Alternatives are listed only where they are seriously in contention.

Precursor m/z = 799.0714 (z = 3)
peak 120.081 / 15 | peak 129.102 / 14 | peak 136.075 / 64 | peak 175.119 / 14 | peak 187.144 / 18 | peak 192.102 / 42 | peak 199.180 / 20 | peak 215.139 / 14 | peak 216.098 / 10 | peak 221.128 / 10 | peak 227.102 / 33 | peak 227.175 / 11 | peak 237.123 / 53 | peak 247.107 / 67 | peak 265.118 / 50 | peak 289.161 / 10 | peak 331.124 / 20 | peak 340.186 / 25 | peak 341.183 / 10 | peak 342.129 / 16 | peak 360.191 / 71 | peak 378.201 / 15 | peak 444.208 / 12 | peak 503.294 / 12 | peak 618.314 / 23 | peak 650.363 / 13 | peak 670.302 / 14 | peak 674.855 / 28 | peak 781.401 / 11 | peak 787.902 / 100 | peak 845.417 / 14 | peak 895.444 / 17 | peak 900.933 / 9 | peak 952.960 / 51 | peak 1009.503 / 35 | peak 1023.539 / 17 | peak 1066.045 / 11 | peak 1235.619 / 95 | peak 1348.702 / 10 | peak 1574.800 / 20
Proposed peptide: YTILSQDPELPDKNMFTINR (0.99)
PTMs: none
Formula: C106H167N27O34S
Theoretical neutral mass: 2394.1889 Da
Precursor mass error: +1.4 ppm
Backbone bonds with an ion: 14 of 19
Protein's organism: Homo sapiens
Ions assigned:
ion	m/z
y13²⁺	787.902
y10	1235.619
b3-H2O	360.191
b2-H2O	247.107
Imm-Y	136.075
a2	237.123
y16²⁺	952.960
b2	265.118
y17²⁺	1009.503
internal PE	227.102
y11²⁺	674.855
internal PEL	340.186
y10²⁺	618.314
internal IL-CO	199.180
internal SQD	331.124
y13	1574.800
internal TI-CO	187.144
y7	895.444
y8	1023.539
internal DPE	342.129
Imm-F	120.081
b3	378.201
y1	175.119
internal TI	215.139
y14²⁺	845.417
y5	650.363
internal LSQD	444.208
y4	503.294
internal IL	227.175
y18²⁺	1066.045
y6	781.401
internal PDK	341.183
y11	1348.702
y2	289.161
internal SQ	216.098
y15-NH3²⁺	900.933

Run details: The analysed material came from Homo sapiens. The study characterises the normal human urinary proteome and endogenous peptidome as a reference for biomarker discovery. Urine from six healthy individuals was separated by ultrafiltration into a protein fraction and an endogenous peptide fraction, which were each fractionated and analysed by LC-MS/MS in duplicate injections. Sample details: material: urine; clinical group: healthy; extract: protein fraction (ultrafiltration retentate, digested); fraction: fraction 6; method: LC-MS/MS, Q Exactive. Fragmentation technique: HCD.